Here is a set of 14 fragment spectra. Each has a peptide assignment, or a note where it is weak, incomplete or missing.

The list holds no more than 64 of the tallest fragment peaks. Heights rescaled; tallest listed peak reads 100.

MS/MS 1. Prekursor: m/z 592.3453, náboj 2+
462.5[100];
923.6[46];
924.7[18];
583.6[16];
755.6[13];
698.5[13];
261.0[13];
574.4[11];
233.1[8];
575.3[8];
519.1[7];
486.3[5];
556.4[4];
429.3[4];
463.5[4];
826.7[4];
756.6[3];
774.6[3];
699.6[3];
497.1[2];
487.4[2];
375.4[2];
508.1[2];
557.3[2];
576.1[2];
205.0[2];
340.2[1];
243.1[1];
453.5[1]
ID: (+26)-FSPAGPILSIR
P(correct): 0.75
Peak identities: a(2) (233.1), b(2) (261.0), b(3)-H2O (340.2), y(3) (375.4), b(4) (429.3), y(9)++ (462.5), b(5) (486.3), b(5) isotope (487.4), p-H2O++ (583.6), y(6) (698.5), y(6) isotope (699.6), y(7) (755.6), y(7) isotope (756.6), y(8) (826.7), y(9) (923.6), y(9) isotope (924.7)

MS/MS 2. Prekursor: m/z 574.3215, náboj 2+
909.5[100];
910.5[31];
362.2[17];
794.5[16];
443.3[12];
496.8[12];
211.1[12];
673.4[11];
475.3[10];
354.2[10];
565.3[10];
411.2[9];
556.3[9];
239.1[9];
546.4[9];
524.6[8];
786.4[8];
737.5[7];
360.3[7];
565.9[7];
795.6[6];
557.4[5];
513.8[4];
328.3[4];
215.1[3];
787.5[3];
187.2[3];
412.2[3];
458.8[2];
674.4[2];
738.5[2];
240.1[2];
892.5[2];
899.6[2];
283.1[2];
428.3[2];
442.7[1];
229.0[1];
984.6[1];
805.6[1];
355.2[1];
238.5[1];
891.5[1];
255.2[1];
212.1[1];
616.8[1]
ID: (+26)-VLDGYVISQK
P(correct): 0.75
Peak identities: a(2) (211.1), b(2) (239.1), b(3) (354.2), b(3) isotope (355.2), y(6)-H2O++ (360.3), y(3) (362.2), b(4) (411.2), b(4) isotope (412.2), y(4) (475.3), a(5) (546.4), b(5)-H2O or y(5)-H2O (556.3), p-H2O++ (565.3), b(6) (673.4), b(6) isotope (674.4), y(6) (737.5), y(6) isotope (738.5), b(7) (786.4), b(7) isotope (787.5), y(7) (794.5), y(7) isotope (795.6), y(8) (909.5), y(8) isotope (910.5)

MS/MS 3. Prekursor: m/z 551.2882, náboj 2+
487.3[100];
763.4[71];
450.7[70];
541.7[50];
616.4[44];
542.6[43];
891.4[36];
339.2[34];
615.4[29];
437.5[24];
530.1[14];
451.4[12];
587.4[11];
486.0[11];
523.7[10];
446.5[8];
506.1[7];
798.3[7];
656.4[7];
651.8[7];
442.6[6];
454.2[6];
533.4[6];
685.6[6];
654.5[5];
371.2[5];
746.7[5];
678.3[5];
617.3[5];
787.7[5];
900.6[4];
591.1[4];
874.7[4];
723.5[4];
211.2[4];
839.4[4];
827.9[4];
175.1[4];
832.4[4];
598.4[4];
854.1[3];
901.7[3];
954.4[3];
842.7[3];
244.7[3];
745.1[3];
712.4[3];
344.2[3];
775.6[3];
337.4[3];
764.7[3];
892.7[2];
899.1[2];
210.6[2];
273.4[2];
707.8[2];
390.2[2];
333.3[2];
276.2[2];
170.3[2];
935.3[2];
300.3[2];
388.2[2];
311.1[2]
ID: (+26)-LAQFEPSQR
P(correct): 0.85
Species: Homo sapiens
Residues whose order the peaks leave open: L1-A2, S7-Q8
Peak identities: y(1) (175.1), b(2) (211.2), b(3) (339.2), y(3) (390.2), y(7)-H2O++ (437.5), y(7)++ (446.5), y(4) (487.3), a(5) (587.4), b(5) (615.4), y(5) (616.4), y(5) isotope (617.3), b(6) (712.4), y(6) (763.4), y(7) (891.4)

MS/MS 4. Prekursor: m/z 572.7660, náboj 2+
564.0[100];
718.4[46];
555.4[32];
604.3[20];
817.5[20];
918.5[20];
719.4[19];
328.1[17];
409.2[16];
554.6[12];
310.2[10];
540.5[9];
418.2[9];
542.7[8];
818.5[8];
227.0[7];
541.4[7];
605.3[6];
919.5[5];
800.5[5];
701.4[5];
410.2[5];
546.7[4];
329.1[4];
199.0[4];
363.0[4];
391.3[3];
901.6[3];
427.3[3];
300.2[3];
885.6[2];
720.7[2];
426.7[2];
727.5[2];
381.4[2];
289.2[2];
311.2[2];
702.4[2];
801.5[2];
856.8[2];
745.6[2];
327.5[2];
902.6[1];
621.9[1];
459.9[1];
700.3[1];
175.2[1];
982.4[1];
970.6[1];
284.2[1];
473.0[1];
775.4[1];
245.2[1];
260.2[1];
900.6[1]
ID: (+26)-EATVNGEENR
P(correct): 0.85
Species: Homo sapiens
Residues whose order the peaks leave open: E1-A2, G6-E7, N9-R10
Peak identities: b(2) (227.0), y(2) (289.2), a(3) (300.2), b(3)-H2O (310.2), b(3) (328.1), b(4)-H2O or y(7)++ (409.2), y(3) (418.2), b(4) (427.3), p-H2O++ (564.0), y(5) (604.3), y(5) isotope (605.3), y(6)-NH3 (701.4), y(6)-NH3 isotope (702.4), y(6) (718.4), y(6) isotope (719.4), b(7) (727.5), y(7)-NH3 (800.5), y(7)-NH3 isotope (801.5), y(7) (817.5), y(7) isotope (818.5), y(8)-NH3 (901.6), y(8)-NH3 isotope (902.6), y(8) (918.5), y(8) isotope (919.5)

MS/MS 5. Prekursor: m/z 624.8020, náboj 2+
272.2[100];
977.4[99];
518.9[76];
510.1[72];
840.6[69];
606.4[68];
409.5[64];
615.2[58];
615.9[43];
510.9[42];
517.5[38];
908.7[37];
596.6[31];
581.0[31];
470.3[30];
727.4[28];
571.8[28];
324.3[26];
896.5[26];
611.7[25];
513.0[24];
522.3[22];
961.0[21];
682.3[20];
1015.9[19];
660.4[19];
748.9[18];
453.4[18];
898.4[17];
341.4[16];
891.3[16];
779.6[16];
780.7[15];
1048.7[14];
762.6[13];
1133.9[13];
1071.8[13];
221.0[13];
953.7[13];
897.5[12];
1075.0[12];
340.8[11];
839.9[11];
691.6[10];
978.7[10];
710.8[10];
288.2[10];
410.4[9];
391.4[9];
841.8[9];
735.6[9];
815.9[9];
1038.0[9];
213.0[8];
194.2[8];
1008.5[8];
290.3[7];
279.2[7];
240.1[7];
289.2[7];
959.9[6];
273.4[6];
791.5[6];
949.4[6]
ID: (+26)-ADQEEQIHPR
P(correct): 0.75
Peak identities: b(2) (213.0), y(2) (272.2), b(3)-NH3 (324.3), b(3) (341.4), y(3)-H2O (391.4), y(3) (409.5), y(3) isotope (410.4), b(4)-NH3 (453.4), b(4) (470.3), y(8)++ (518.9), y(4) (522.3), p-H2O++ (615.9), b(6) (727.4), y(6)-NH3 (762.6), y(6) (779.6), b(7) (840.6), y(7) (908.7), a(8) (949.4), b(8) (977.4)

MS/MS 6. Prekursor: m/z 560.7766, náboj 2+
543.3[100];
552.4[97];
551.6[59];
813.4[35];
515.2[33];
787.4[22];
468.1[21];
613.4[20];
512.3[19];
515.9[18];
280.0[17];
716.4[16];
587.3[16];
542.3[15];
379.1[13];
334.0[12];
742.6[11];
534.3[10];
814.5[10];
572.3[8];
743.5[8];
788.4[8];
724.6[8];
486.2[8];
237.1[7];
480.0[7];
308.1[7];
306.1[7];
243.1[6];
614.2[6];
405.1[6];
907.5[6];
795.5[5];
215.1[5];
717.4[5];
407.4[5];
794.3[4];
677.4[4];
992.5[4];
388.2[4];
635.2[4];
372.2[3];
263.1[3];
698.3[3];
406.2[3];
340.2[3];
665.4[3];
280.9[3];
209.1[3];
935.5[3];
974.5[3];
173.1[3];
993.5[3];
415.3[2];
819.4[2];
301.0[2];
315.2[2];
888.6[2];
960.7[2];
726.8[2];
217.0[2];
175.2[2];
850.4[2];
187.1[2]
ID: (+26)-C(cam)FAETPNKK
P(correct): 0.45
Peak identities: b(1) (187.1), a(2) (306.1), b(2) (334.0), y(3)-NH3 (372.2), b(3) (405.1), y(4) (486.2), b(4) (534.3), p-H2O++ (551.6), y(5) (587.3), b(5) (635.2), y(6)-H2O (698.3), y(6) (716.4), y(6) isotope (717.4), y(7) (787.4), y(7) isotope (788.4), b(8) (974.5)

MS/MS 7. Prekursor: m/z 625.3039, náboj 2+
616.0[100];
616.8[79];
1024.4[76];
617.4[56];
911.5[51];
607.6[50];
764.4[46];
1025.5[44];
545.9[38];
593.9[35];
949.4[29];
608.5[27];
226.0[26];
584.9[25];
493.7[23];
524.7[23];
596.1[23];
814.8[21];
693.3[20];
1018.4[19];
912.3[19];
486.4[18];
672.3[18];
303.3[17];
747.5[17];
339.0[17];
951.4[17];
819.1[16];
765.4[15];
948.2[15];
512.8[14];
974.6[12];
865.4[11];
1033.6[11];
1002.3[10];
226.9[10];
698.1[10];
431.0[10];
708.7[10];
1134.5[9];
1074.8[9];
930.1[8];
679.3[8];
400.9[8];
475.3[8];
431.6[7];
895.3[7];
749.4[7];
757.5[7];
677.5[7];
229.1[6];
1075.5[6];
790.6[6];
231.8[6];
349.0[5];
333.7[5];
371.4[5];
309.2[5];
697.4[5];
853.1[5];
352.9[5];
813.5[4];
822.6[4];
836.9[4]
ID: (+26)-AQLM(ox)ADFQAGR
P(correct): 0.80
Peak identities: b(2) (226.0), y(3) (303.3), b(3) (339.0), b(4) (486.4), y(9)++ (512.8), p-H2O++ (616.0), b(6) (672.3), y(6) (693.3), y(7) (764.4), y(7) isotope (765.4), y(8) (911.5), y(8) isotope (912.3), b(9) (1018.4), y(9) (1024.4), y(9) isotope (1025.5), b(10) (1075.5), y(10)-H2O (1134.5)

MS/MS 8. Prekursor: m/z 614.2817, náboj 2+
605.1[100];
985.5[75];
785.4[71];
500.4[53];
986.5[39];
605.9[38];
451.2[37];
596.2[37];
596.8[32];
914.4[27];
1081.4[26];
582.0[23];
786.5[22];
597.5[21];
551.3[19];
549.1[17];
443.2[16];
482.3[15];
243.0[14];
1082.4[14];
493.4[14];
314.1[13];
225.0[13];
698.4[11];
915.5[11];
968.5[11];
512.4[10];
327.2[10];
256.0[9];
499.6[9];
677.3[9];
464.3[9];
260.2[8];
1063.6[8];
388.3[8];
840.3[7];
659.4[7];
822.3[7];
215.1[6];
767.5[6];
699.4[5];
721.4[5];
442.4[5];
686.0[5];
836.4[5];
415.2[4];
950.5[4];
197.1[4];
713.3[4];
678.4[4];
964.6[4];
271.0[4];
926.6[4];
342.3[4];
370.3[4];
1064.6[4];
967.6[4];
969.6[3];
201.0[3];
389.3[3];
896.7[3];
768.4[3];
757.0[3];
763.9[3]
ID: (ac)-AEAESM(ox)YQIK
P(correct): 0.75
Peak identities: a(2) (215.1), b(2)-H2O (225.0), b(2) (243.0), y(2) (260.2), b(3) (314.1), y(3)-H2O (370.3), y(3) (388.3), a(4) (415.2), b(4) (443.2), y(8)++ (493.4), y(4) (551.3), p-H2O++ (605.1), b(6) (677.3), b(6) isotope (678.4), y(5) (698.4), y(5) isotope (699.4), y(6) (785.4), y(6) isotope (786.5), b(7)-H2O (822.3), b(7) (840.3), y(7) (914.4), y(7) isotope (915.5), b(8)-H2O (950.5), y(8)-H2O (967.6), y(8)-NH3 or b(8) (968.5), y(8) (985.5), y(8) isotope (986.5), b(9)-H2O (1063.6), b(9)-H2O isotope (1064.6), b(9) (1081.4), b(9) isotope (1082.4)

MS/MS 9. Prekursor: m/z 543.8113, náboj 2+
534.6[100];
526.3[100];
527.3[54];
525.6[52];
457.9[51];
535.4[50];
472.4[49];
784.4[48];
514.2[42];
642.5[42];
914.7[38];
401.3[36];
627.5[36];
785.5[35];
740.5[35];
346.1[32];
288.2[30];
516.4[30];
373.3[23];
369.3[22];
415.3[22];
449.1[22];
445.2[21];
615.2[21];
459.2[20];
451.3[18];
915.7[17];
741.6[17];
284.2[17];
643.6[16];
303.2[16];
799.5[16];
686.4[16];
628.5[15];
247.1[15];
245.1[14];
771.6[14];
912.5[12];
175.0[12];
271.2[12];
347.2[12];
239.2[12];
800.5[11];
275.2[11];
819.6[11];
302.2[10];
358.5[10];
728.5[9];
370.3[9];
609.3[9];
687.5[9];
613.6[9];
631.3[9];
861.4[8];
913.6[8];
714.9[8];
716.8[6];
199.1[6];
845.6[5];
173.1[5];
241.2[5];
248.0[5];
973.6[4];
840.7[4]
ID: TAEE(me)VAALIR
P(correct): 0.85
Species: Homo sapiens
Residues whose order the peaks leave open: T1-A2, V5-A6
Peak identities: b(2) (173.1), y(1) (175.0), y(2)-NH3 (271.2), b(3)-H2O (284.2), y(2) (288.2), b(3) (302.2), y(3) (401.3), b(4) (445.2), y(8)++ (457.9), y(4) (472.4), b(5)-H2O or y(5)-NH3 (526.3), p-H2O++ (534.6), y(6) (642.5), y(6) isotope (643.6), b(7) (686.4), b(7) isotope (687.5), y(7) (785.5), b(8) (799.5), b(9) (912.5), b(9) isotope (913.6), y(8) (914.7), y(8) isotope (915.7)

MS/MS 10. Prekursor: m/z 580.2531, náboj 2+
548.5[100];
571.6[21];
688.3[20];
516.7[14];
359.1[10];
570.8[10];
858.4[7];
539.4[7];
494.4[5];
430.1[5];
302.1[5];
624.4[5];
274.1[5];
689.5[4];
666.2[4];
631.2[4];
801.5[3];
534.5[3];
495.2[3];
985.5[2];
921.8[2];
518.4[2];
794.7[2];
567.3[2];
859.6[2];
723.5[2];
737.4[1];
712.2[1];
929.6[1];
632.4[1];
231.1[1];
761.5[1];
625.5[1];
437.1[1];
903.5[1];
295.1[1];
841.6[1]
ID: (ac)-MGAGLGHGM(ox)DR
P(correct): 0.85
Species: Homo sapiens
Residues whose order the peaks leave open: M1-A3, G8-D10
Peak identities: a(3) (274.1), b(3) (302.1), b(4) (359.1), p-H2O++ (570.8), y(5) (631.2), y(5) isotope (632.4), b(7) (666.2), y(6) (688.3), y(6) isotope (689.5), y(7) (801.5), y(8) (858.4), b(10) (985.5)

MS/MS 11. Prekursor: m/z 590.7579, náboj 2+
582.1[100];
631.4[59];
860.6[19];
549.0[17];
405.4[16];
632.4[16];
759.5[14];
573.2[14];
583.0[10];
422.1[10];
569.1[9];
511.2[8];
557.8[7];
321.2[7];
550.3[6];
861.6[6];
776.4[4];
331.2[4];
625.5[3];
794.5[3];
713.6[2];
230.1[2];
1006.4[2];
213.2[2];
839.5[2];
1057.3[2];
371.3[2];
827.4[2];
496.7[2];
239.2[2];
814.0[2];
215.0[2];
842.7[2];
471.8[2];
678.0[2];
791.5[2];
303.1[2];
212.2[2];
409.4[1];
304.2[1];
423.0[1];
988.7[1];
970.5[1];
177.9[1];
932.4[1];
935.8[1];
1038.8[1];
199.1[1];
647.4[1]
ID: C(cam)C(cam)TKPESE(me)R
P(correct): 0.80
Alternative assignments: C(cam)C(cam)TKPE(me)SER, 0.05
Species: Bos taurus
Peak identities (best match): b(2) (321.2), y(6)-H2O++ (371.3), y(3) (405.4), b(3) or y(7)-H2O++ (422.1), y(8)++ (511.2), b(4) (550.3), p-H2O++ (582.1), y(5) (631.4), y(5) isotope (632.4), b(5) (647.4), y(6) (759.5), b(6) (776.4), y(7) (860.6), y(7) isotope (861.6), b(8) (1006.4)

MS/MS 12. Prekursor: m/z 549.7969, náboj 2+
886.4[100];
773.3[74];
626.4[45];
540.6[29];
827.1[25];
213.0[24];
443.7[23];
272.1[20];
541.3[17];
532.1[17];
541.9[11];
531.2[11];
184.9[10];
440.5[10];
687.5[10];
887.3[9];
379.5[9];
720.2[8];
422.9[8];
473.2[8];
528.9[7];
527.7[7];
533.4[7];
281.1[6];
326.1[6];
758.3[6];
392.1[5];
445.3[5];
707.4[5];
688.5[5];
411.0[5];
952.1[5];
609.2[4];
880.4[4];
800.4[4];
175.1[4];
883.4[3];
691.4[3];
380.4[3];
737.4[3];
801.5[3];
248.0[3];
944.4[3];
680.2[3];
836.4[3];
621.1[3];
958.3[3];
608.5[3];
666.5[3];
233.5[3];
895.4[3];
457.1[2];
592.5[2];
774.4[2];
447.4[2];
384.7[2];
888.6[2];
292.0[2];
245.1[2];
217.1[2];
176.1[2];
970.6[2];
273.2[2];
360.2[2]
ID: VLIFSQM(diox)TK
P(correct): 0.90
Residues whose order the peaks leave open: V1-L2, S5-Q6, T8-K9
Peak identities: a(2) (184.9), b(2) (213.0), y(2) (248.0), b(3) (326.1), y(3) (411.0), y(7)++ (443.7), b(4) (473.2), p-H2O++ (540.6), y(5)-NH3 (609.2), y(5) (626.4), y(6) (773.3), y(6) isotope (774.4), y(7) (886.4), y(7) isotope (887.3)

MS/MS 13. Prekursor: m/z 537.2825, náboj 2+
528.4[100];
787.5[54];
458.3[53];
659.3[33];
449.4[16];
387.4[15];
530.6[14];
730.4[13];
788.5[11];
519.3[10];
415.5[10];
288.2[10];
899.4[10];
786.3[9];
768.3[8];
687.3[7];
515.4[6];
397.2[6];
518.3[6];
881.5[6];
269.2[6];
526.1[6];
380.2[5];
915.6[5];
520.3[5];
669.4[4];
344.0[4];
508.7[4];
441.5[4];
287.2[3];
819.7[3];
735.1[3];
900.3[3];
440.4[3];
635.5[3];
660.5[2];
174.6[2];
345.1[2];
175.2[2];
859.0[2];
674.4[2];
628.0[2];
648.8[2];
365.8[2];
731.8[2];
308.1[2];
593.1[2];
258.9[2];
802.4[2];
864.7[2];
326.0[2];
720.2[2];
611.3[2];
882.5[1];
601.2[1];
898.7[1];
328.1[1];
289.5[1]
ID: GTQGAEE(me)VLR
P(correct): 0.90
Species: Homo sapiens
Residues whose order the peaks leave open: G1-T2
Peak identities: y(1) (175.2), b(3)-H2O (269.2), b(3) (287.2), y(2) (288.2), b(4) (344.0), y(3) (387.4), b(5)-H2O (397.2), b(5) (415.5), y(8)-H2O++ (449.4), y(8)++ (458.3), b(6)-H2O (526.1), p-H2O++ (528.4), y(4) (530.6), y(5) (659.3), y(5) isotope (660.5), b(7)-H2O (669.4), b(7) (687.3), y(6) (730.4), b(8)-H2O (768.3), b(8) (786.3), y(7) (787.5), y(7) isotope (788.5), b(9)-H2O (881.5), b(9) (899.4), b(9) isotope (900.3), y(8) (915.6)

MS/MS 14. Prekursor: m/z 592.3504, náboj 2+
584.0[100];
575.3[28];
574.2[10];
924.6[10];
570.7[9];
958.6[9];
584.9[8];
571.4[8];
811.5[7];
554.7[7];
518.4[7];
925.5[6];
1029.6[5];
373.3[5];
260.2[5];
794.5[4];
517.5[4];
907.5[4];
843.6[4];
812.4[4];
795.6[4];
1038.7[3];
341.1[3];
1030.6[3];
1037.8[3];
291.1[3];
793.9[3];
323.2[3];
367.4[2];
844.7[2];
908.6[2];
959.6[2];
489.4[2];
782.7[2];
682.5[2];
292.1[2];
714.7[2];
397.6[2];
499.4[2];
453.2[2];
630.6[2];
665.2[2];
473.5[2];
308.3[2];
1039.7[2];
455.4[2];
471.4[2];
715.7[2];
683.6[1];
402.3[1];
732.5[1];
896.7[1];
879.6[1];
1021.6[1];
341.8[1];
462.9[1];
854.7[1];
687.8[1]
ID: (+26)-KADEVLEILK
P(correct): 0.85
Species: Homo sapiens
Residues whose order the peaks leave open: E4-L6, L9-K10
Peak identities: y(2) (260.2), b(3)-H2O (323.2), b(3) (341.1), y(3) (373.3), b(6) (682.5), b(7)-NH3 (794.5), b(7) (811.5), b(7) isotope (812.4), y(7) (843.6), y(7) isotope (844.7), b(8)-NH3 (907.5), b(8)-NH3 isotope (908.6), b(8) (924.6), b(8) isotope (925.5), y(8) (958.6), y(8) isotope (959.6), y(9) (1029.6), y(9) isotope (1030.6)

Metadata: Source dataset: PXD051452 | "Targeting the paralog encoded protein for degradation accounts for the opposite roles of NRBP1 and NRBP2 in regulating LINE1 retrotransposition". Source organism: Homo sapiens. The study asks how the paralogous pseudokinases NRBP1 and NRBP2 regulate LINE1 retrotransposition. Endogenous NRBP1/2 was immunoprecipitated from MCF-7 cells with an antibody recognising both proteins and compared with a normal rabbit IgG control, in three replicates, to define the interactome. CHAPS lysis, anti-NRBP1/2 or IgG immunoprecipitation on Protein G Dynabeads, 4–12% Bis-Tris gel, in-gel trypsin digestion; nanoLC C18 on LTQ Orbitrap XL (TOP5) or Orbitrap Elite (TOP25), data-dependent acquisition. Proteins were digested with trypsin. Fragment tolerance: 0.5 m/z.